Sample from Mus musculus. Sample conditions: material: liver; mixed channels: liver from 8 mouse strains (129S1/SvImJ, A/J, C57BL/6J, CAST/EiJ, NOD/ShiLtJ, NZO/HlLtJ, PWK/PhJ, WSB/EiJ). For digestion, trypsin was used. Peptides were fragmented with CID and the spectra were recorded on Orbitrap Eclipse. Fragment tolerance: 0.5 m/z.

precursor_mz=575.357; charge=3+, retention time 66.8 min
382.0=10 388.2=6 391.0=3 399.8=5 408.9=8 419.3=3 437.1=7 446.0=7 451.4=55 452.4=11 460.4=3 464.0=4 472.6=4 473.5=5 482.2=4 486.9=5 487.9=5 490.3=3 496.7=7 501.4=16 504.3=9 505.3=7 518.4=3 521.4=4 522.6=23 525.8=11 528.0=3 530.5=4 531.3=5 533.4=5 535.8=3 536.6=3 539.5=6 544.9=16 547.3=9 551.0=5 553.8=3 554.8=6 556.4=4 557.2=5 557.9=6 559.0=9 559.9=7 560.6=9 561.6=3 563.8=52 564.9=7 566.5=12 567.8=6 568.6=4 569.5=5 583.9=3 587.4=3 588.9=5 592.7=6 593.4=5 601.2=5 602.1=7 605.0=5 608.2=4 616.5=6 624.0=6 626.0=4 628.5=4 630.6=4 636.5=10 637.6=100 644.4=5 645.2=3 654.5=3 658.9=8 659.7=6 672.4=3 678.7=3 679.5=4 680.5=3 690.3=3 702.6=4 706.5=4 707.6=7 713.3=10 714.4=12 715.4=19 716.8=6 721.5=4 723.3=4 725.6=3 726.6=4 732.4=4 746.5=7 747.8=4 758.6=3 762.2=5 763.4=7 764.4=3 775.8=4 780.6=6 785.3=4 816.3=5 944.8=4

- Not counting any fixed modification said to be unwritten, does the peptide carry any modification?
  Yes. To report: a TMTpro tag on the N-terminus and a TMTpro tag on K11.

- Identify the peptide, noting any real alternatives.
  (tmtpro)-VLVVTQGSNAK(tmtpro) (prob. 0.99)

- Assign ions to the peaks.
  382.0 y5-H2O^2+
451.4 y1
452.4 y1 iso1
501.4 b7^2+
504.3 y2-H2O
522.6 y2
544.9 b8^2+
616.5 b3
636.5 y3
637.6 b10^2+
715.4 b4
780.6 y5